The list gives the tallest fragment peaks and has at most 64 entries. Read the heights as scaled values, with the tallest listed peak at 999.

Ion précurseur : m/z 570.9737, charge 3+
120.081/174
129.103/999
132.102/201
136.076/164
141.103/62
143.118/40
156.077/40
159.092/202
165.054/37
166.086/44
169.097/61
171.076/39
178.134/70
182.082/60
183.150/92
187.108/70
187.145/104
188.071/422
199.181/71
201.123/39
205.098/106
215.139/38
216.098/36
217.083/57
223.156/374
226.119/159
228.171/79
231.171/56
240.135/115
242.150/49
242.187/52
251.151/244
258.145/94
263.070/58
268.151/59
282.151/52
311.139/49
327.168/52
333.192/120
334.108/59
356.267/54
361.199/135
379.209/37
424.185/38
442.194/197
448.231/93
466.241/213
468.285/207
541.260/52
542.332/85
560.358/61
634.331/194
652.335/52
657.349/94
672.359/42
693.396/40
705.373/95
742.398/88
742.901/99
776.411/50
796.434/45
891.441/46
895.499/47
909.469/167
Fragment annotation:
y1 +W	205.098
y2 +K	333.192
y4 +KV	560.358
b2 +HI	251.151
b3 +Q	379.209
b4 +S	466.241
b5++ +P	282.151
b6 +A	634.331
b7 +A	705.373
b8 +A	776.411
b9 +D	891.441
b3-H2O	361.199
b4-H2O	448.231
a2	223.156
int. PAA	240.135
int. SPAA	327.168
int. ADM[Oxidation]	334.108
int. KVK	356.267
Imm-W	159.092
Leading candidate: HIQSPAAADM[Oxidation]IKVKW, 99%
Mods: oxidation on M10 | Calculated monoisotopic mass: 1709.8923 Da | Error: +4.1 ppm | Explained intensity: 32% | Cleavages seen: 11 of 14 | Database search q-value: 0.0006 | From protein: DUF481 domain-containing protein (NITMOv2_0200, A0A0K2G6T4) | Protein's organism: Nitrospira moscoviensis | Precursor neutral mass: 1709.899 Da | Residues whose order the peaks leave open: H1-I2, M10-I11, K12-V13
Looks chimeric with: KEPLPQTDVL (2+), giving y1 132.102, y2 231.171, b2 258.145, b4 468.285, y6 672.359, b6 693.396, b8 909.469

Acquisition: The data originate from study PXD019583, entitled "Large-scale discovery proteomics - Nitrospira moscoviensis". Sampled organism(s): Nitrospira moscoviensis. Sample details: strain: M-1; genome: NZ_CP011801.1; material: cells; medium: NOB mineral salts medium with nitrite; setting: membrane bioreactor, steady state; extract: membrane protein fraction (DDM solubilised). Enzyme used for proteolysis: chymotrypsin. Instrument of acquisition: Q Exactive.